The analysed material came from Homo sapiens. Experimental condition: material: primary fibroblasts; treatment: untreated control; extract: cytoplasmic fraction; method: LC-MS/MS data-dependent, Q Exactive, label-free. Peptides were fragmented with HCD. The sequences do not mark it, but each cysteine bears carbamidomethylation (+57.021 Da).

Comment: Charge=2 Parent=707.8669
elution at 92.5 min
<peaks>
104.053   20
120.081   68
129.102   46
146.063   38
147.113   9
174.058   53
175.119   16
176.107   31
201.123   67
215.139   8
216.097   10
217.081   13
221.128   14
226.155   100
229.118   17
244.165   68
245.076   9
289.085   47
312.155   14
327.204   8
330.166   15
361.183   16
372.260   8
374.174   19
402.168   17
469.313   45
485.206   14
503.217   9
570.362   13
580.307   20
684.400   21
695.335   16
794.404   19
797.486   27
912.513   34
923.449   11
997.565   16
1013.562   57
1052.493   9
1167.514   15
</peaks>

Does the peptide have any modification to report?
Yes. The peptide carries the following: acetylation on the N-terminus.

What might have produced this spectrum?
[Acetyl]-MDITDINTPKPK, probability 99%

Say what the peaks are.
147.113 -> y1 +K, 244.165 -> y2 +P, 372.260 -> y3 +K, 469.313 -> y4 +P, 570.362 -> y5 +T, 684.400 -> y6 +N, 797.486 -> y7 +I, 912.513 -> y8 +D, 1013.562 -> y9 +T, 174.058 -> b1 +[Acetyl]-M, 289.085 -> b2 +D, 402.168 -> b3 +I, 503.217 -> b4 +T, 129.102 -> y1-H2O, 226.155 -> y2-H2O, 485.206 -> b4-H2O, 146.063 -> a1, 374.174 -> a3, 201.123 -> int(DI-CO), 215.139 -> int(IT), 216.097 -> int(NT), 217.081 -> int(TD), 229.118 -> int(DI), 312.155 -> int(DIT-H2O), 327.204 -> int(TPK), 330.166 -> int(DIT), 104.053 -> imm(M)

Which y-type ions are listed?
y1, y2, y3, y4, y5, y6, y7, y8 and y9.

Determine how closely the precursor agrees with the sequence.
With a calculated m/z of 707.8660, the error comes to +1.3 ppm.

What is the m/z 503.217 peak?
The peak at m/z 503.217 is assigned to b4, which represents the first 4 residues (MDIT), charge 1+.

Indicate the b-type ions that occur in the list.
b1, b2, b3 and b4.